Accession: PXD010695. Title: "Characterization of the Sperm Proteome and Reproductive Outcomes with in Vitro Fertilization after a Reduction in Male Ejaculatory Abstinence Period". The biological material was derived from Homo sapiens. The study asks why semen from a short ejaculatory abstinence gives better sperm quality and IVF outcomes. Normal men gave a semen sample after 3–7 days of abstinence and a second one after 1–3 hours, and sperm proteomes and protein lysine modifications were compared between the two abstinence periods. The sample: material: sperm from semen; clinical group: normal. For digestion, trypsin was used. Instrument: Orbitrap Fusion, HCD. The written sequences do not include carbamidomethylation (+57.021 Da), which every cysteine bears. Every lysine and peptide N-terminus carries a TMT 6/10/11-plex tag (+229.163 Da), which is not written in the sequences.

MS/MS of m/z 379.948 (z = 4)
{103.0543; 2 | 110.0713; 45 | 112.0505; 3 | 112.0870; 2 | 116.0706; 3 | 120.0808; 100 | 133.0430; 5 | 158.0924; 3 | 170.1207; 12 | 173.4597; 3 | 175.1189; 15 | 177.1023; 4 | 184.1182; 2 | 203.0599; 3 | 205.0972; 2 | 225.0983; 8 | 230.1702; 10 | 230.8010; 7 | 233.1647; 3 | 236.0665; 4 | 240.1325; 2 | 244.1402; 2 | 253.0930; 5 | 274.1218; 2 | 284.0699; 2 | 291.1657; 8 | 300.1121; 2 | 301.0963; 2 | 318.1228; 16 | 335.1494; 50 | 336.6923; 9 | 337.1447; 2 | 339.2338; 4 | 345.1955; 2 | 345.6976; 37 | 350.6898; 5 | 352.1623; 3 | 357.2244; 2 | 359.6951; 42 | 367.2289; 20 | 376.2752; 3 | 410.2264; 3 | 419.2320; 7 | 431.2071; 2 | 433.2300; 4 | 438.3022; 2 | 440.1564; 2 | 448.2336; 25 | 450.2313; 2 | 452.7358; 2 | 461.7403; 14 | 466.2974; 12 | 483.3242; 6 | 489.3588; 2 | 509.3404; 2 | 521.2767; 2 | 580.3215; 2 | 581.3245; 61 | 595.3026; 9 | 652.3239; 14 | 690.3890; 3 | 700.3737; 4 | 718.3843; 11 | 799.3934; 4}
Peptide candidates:
  HVDHFGFICR (prob. 99%)
Mods: only the fixed ones
Chemical formula: C66[13C]4H102N19[15N]O16S
Theoretical neutral mass: 1515.7608 Da
Bond coverage: 9 of 9
Peak annotations:
* 175.1189 = y1 +R
* 335.1494 = y2 +C
* 448.2336 = y3 +I
* 595.3026 = y4 +F
* 652.3239 = y5 +G
* 799.3934 = y6 +F
* 367.2289 = b1 +H
* 184.1182 = b1^2+
* 466.2974 = b2 +V
* 581.3245 = b3 +D
* 291.1657 = b3^2+
* 718.3843 = b4 +H
* 359.6951 = b4^2+
* 240.1325 = b4^3+
* 433.2300 = b5^2+ +F
* 461.7403 = b6^2+ +G
* 158.0924 = y1-NH3
* 318.1228 = y2-NH3
* 431.2071 = y3-NH3
* 700.3737 = b4-H2O
* 350.6898 = b4-H2O^2+
* 452.7358 = b6-H2O^2+
* 339.2338 = a1
* 438.3022 = a2
* 690.3890 = a4
* 177.1023 = int FG-CO
* 205.0972 = int FG
* 225.0983 = int DH-CO
* 253.0930 = int DH
* 274.1218 = int IC
* 352.1623 = int VDH
* 110.0713 = imm. H
* 112.0870 = imm. R-NH3
* 120.0808 = imm. F
* 133.0430 = imm. C(cam)
* 230.1702 = tag ion